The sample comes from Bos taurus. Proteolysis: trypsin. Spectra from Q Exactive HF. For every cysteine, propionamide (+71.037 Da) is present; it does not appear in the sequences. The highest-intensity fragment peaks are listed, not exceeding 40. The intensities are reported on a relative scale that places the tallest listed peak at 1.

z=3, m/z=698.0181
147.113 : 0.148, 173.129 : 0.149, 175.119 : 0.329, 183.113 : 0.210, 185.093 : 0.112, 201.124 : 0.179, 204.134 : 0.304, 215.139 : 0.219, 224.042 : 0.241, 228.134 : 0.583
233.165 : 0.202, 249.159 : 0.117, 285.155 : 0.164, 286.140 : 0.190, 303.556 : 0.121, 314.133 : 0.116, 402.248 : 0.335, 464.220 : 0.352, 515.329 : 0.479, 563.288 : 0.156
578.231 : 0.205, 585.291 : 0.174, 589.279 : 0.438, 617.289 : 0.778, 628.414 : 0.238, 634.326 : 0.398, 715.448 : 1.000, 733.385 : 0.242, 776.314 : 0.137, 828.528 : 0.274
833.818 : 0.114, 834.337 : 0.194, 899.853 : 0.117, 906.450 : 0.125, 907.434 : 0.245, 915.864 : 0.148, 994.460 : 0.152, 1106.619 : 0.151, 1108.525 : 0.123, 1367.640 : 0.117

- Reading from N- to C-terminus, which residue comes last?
  K = lysine.

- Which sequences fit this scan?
  GAVVGIDLGTTNSCVAVMEGK
ID confidence: very high, 99%

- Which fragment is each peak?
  {"147.113": "y1", "204.134": "y2", "464.220": "y4", "563.288": "y5", "634.326": "y6", "733.385": "y7", "907.434": "y8", "994.460": "y9", "1108.525": "y10", "1367.640": "y13", "228.134": "b3", "617.289": "y6-NH3", "286.140": "GID internal"}

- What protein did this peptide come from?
  Stress-70 protein, mitochondrial (HSPA9, Q3ZCH0), residues 53 to 73.

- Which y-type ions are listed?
  y1, y2, y4, y5, y6, y7, y8, y9, y10 and y13.

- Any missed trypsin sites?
  Missed cleavages: none.